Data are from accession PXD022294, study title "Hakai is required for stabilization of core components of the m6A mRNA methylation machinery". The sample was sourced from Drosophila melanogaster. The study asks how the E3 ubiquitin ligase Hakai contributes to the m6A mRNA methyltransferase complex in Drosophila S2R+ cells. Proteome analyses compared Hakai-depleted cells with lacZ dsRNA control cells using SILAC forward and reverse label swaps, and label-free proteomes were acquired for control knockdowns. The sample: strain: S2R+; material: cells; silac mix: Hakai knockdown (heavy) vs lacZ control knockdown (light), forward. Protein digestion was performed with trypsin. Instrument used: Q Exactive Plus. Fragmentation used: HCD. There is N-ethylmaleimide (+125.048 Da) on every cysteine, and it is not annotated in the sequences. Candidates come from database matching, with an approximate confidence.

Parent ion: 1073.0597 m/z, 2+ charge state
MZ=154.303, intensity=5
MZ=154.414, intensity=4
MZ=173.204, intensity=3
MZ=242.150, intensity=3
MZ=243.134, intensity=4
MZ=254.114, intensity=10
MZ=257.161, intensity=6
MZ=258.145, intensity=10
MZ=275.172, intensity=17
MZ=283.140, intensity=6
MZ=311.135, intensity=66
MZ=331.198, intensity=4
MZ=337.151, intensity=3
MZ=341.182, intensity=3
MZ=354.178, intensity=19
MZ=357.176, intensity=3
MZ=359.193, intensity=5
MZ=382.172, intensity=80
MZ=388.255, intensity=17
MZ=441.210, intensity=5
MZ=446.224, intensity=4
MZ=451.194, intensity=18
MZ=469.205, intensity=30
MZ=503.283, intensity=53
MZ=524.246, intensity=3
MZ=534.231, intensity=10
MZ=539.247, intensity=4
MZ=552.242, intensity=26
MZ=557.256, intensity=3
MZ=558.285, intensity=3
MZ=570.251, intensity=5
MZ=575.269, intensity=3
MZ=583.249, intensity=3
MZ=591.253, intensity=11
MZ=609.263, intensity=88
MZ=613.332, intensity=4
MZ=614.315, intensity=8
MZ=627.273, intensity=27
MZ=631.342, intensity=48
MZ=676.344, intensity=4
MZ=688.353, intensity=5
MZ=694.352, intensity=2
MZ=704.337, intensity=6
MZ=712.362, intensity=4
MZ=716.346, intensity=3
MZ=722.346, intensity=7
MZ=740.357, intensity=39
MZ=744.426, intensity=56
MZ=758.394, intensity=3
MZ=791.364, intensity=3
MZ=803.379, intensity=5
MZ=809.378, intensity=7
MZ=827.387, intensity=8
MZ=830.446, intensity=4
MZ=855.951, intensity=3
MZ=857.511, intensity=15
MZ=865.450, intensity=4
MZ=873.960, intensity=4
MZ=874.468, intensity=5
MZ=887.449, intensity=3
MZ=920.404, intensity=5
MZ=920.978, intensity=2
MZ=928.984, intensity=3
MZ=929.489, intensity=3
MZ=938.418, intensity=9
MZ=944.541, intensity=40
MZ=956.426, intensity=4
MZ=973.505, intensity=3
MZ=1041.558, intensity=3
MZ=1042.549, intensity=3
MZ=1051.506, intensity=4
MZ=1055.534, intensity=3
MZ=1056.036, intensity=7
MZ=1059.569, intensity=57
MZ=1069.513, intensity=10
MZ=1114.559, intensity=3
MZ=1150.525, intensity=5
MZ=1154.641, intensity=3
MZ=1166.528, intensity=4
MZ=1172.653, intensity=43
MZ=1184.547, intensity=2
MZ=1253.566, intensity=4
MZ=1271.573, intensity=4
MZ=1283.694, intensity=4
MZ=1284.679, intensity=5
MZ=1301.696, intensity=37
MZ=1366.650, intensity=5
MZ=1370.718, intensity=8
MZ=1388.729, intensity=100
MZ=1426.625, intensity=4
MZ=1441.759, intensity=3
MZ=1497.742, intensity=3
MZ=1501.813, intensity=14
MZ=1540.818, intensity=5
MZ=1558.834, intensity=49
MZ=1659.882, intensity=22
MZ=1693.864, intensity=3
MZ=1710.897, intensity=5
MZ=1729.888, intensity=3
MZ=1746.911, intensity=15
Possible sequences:
1) QAAGASTGLSELDSLLQDLQK	high
Monoisotopic mass: 2144.0961 Da | Precursor mass error: +4.1 ppm | Share of listed intensity explained: 74% | Bonds covered: 16 of 20 | Neutral mass: 2144.105 Da
Fragment annotation: 242.150 [int(LQ)], 243.134 [int(EL)], 254.114 [b3-NH3], 257.161 [y2-H2O], 258.145 [y2-NH3], 275.172 [y2], 311.135 [b4-NH3], 357.176 [int(LQD)], 359.193 [int(STGL)], 382.172 [b5-NH3], 388.255 [y3], 469.205 [b6-NH3], 503.283 [y4], 570.251 [b7-NH3], 613.332 [y5-H2O], 614.315 [y5-NH3], 627.273 [b8-NH3], 631.342 [y5], 740.357 [b9-NH3], 744.426 [y6], 827.387 [b10-NH3], 830.446 [y15++], 857.511 [y7], 865.450 [y16-NH3++], 873.960 [y16++], 874.468 [y16++ M+1], 928.984 [y18-H2O++], 929.489 [y18-H2O++ M+1], 944.541 [y8], 956.426 [b11-NH3], 973.505 [y19++], 1041.558 [y9-H2O], 1042.549 [y9-NH3], 1059.569 [y9], 1069.513 [b12-NH3], 1154.641 [y10-H2O], 1172.653 [y10], 1184.547 [b13-NH3], 1271.573 [b14-NH3], 1283.694 [y11-H2O], 1284.679 [y11-NH3], 1301.696 [y11], 1370.718 [y12-H2O], 1388.729 [y12], 1497.742 [b16-NH3], 1501.813 [y13], 1540.818 [y14-H2O], 1558.834 [y14], 1659.882 [y15], 1729.888 [y16-NH3], 1746.911 [y16]